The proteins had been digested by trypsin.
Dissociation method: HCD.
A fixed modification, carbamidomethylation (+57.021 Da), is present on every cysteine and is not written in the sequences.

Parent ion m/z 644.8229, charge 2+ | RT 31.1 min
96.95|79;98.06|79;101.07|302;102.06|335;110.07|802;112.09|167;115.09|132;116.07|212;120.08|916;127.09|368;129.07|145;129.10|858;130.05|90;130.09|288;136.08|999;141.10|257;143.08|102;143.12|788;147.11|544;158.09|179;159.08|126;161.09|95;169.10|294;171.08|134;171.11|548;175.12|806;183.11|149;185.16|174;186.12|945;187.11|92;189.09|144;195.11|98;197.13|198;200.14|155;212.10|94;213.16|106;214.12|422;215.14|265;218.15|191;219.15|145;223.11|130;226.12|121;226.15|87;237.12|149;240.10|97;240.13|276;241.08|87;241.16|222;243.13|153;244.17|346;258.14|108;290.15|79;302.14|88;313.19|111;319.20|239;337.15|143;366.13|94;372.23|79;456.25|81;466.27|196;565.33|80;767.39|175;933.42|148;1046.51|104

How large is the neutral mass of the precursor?
The value is 1287.631 Da, the product of (m/z − 1.00728) and 2.

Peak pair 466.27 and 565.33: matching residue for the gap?
Difference 99.06, in line with valine (V) (residue mass 99.07).

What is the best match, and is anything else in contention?
1. VASTYSDVFTAK, probability 99%

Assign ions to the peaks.
immonium Y = 136.08; immonium F = 120.08; y1-H2O = 129.10; a2 = 143.12; b2 = 171.11; y1 = 147.11; y1-NH3 = 130.09; b3-H2O = 240.13; y3 = 319.20; y4 = 466.27; y2 = 218.15; y7 = 767.39; y2-H2O = 200.14; b3 = 258.14; int. YSD = 366.13; int. SDV = 302.14; y5 = 565.33